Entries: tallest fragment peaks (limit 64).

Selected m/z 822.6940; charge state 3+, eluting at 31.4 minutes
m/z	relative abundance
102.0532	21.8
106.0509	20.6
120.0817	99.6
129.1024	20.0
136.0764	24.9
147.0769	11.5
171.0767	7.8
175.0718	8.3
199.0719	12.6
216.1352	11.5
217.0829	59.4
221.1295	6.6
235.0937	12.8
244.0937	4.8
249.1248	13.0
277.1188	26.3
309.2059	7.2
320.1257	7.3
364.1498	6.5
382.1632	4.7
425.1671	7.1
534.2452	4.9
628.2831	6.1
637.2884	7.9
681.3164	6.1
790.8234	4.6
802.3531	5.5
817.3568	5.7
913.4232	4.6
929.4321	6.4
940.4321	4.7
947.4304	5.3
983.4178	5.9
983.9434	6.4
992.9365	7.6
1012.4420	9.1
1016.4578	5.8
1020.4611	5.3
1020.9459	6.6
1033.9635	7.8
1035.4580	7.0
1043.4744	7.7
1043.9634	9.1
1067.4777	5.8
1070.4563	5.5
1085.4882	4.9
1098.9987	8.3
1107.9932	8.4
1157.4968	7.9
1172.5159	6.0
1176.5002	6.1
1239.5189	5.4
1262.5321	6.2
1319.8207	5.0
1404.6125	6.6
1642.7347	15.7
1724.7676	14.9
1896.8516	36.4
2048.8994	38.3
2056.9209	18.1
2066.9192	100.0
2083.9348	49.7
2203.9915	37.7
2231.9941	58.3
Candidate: SSYSKQFTSSTSYNRGDSTFES (99%)
PTMs: none
Calculated mass: 2465.0619 Da
Explained intensity: 67%
Protein's organism: Homo sapiens
Peak assignments: 106.0509: y1 +S | 235.0937: y2 +E | 382.1632: y3 +F | 1012.4420: y9 | 1262.5321: y11 +SY | 175.0718: b2 +SS | 425.1671: b4 +YS | 681.3164: b6 +KQ | 929.4321: b8 +FT | 1016.4578: b9 +S | 1724.7676: b15 | 1896.8516: b17 +GD | 2231.9941: b20 +STF | 217.0829: y2-18 | 364.1498: y3-18 | 1157.4968: y10-18 | 320.1257: b3-18 | 1085.4882: b10-18 | 637.2884: b12-18^2+ | 983.4178: b18-18^2+ | 983.9434: b18-17^2+ | 2066.9192: b19-18 | 1033.9635: b19-18^2+ | 1107.9932: b20-17^2+ | 1172.5159: b21-17^2+ | 147.0769: a2 | 2203.9915: a20 | 216.1352: int. SK | 221.1295: int. FT-28 | 249.1248: int. FT | 277.1188: int. FE | 120.0817: immonium F | 136.0764: immonium Y

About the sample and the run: The sample was prepared from Homo sapiens. Experimental condition: material: serum. Sample preparation did not include digestion with a protease. Source instrument: Q Exactive.